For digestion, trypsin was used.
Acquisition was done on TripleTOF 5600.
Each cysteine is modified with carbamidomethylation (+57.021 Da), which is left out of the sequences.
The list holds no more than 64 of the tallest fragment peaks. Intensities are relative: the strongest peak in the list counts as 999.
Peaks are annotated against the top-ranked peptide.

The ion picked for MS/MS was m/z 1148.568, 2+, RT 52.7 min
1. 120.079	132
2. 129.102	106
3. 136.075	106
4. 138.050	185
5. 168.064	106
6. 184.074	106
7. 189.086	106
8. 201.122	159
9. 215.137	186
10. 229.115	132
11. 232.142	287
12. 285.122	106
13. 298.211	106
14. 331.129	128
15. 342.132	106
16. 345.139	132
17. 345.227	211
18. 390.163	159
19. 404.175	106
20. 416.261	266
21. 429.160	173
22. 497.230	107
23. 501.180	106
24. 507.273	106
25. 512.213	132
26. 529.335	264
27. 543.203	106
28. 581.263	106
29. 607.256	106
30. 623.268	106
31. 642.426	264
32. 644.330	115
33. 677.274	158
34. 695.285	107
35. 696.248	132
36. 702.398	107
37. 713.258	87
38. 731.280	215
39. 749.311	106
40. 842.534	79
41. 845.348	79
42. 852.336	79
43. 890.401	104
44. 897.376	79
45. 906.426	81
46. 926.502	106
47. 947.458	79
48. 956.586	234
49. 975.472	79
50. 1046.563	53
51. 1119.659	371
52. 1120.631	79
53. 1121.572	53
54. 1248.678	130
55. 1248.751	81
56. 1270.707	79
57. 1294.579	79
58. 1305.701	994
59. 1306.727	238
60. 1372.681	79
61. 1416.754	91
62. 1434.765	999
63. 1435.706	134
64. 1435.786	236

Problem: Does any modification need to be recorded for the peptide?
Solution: No, there is none to report.

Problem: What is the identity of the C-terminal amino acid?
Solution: Arginine, R.

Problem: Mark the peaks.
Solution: y2 = 232.142; y3 = 345.227; y4 = 416.261; y6 = 642.426; y8 = 842.534; y9 = 956.586; y10 = 1119.659; y11 = 1248.678; y12 = 1305.701; y13 = 1434.765; b2 = 189.086; b4 = 390.163; y13-H2O = 1416.754; b3-H2O = 285.122; b7-H2O = 731.280; b8-NH3 = 845.348; TV internal = 201.122; TI internal = 215.137; LLA internal = 298.211; imm. Y = 136.075

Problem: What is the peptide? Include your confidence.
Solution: STNSEETIEGEYNTVLLAIGR - very high, 99%

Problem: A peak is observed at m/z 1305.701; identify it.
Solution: m/z 1305.701 is assigned as y12, that is, the last 12 residues (GEYNTVLLAIGR), charge 1+.